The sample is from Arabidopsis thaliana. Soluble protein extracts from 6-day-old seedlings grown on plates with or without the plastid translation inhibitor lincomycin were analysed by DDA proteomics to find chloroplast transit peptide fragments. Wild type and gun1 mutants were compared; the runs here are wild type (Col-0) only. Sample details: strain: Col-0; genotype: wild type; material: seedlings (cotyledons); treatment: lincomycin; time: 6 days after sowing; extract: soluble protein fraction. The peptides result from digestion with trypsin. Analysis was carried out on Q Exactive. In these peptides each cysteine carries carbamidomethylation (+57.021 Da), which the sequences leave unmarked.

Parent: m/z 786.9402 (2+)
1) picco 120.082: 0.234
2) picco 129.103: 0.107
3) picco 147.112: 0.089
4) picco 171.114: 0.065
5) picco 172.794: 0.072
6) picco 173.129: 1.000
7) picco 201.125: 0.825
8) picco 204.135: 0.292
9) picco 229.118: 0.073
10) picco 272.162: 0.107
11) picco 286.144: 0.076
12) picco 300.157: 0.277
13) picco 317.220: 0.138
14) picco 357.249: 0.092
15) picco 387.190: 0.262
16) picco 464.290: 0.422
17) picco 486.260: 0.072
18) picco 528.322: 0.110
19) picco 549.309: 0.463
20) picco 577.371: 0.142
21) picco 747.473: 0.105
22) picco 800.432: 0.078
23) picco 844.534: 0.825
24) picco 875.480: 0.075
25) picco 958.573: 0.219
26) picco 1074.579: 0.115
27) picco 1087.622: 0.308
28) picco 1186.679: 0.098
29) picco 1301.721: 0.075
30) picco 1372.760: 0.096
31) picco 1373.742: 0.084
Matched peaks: 120.082 -> imm F, 129.103 -> y_1-H2O, 147.112 -> y_1, 171.114 -> internal-GL, 173.129 -> a_2, 201.125 -> b_2, 204.135 -> y_2, 229.118 -> internal-VE, 272.162 -> b_3, 286.144 -> internal-ADV, 300.157 -> internal-LAD, 317.220 -> y_3, 387.190 -> b_4, 464.290 -> y_4, 486.260 -> b_5, 528.322 -> internal-PGLIF, 577.371 -> y_5, 747.473 -> y_7, 844.534 -> y_8, 958.573 -> y_9, 1087.622 -> y_10, 1186.679 -> y_11, 1301.721 -> y_12, 1372.760 -> y_13
Best candidate: SLADVENPGLIFLGK, 0.99
PTMs: none; Formula: C72H117N17O22; Monoisotopic mass: 1571.8559 Da; Matched intensity: 86%; Bonds covered: 12 of 14; Residues the ladder does not order: S1-L2, G9-L10